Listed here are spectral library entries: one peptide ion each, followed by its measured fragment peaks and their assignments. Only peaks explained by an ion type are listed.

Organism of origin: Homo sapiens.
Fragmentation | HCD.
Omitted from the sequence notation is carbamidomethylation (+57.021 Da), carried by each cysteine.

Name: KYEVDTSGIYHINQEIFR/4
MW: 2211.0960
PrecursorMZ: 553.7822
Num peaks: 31
110.071 43 imm(H)
120.081 61 imm(F)
136.076 70 imm(Y)
175.119 51 y1
233.165 49 int(IF-CO)
251.150 13 int(HI)
261.160 25 int(IF)
265.119 23 int(YE-CO)
273.134 14 int(YH-CO)
292.165 11 b2
293.112 24 int(YE)
301.129 77 int(YH)
322.187 54 y2
403.196 26 b3-H2O
414.214 31 int(IYH)
421.207 21 b3
435.271 90 y3
520.275 38 b4
528.785 42 y8²⁺
564.312 48 y4
610.309 21 y9²⁺
635.303 61 b5
675.347 11 y5-NH3
692.376 11 y5
695.370 37 y11²⁺
718.340 32 b6-H2O
738.883 24 y12²⁺
806.416 81 y6
902.460 10 y7-NH3
919.502 100 y7
1056.553 27 y8
Match confidence: 99%

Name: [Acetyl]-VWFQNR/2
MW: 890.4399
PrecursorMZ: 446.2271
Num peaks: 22
120.081 8 imm(F)
158.093 1 y1-NH3
159.092 73 imm(W)
175.119 7 y1
272.135 5 y2-NH3
276.134 3 int(FQ)
289.162 14 y2
300.170 6 a2
306.161 2 int(WF-CO)
310.155 37 b2-H2O
328.165 23 b2
334.155 1 int(WF)
367.175 5 y5-NH3²⁺
399.211 5 y3-H2O
400.194 7 y3-NH3
417.221 47 y3
437.221 6 precursor-H2O²⁺
475.235 1 b3
547.263 9 y4-NH3
564.289 100 y4
733.341 7 y5-NH3
750.367 2 y5
Match confidence: 99%

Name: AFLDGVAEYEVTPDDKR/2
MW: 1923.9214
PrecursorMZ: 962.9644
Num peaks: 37
120.081 33 imm(F)
136.076 4 imm(Y)
175.119 32 y1
191.118 24 a2
219.112 29 b2
228.134 7 int(GVA)
229.118 3 int(LD)
272.124 11 int(DGV)
286.139 4 int(LDG)
286.186 3 y2-NH3
293.113 2 int(EY)
303.213 100 y2
328.111 2 int(PDD)
332.195 3 b3
343.160 9 int(DGVA)
376.187 8 int(FLD)
418.241 26 y3
447.223 5 b4
456.209 7 int(PDDK)
504.246 2 b5
533.270 2 y4
575.315 3 a6
603.309 6 b6
630.319 52 y5
714.343 3 y6-NH3
731.368 42 y6
739.857 7 y13²⁺
830.435 33 y7
853.915 2 y15²⁺
941.462 6 y8-H2O
959.477 30 y8
1122.539 37 y9
1233.571 9 y10-H2O
1322.619 62 y11
1421.694 2 y12
1478.701 7 y13
1593.735 3 y14
Match confidence: 99%

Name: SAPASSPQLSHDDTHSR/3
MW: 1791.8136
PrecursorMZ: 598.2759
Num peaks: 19
131.081 40 a2
141.102 42 int(AP-CO)
159.076 38 b2
169.097 31 int(AP)
175.118 16 y1
238.116 11 b3-H2O
327.168 12 b4
434.193 14 y7²⁺
500.255 18 y4
545.586 75 y15³⁺
589.270 11 y10-H2O²⁺
646.802 100 y11²⁺
690.310 28 y12²⁺
730.312 18 y6
733.833 90 y13²⁺
769.352 69 y14²⁺
817.876 40 y15²⁺
867.363 19 y7
954.391 33 y8
Match confidence: 99%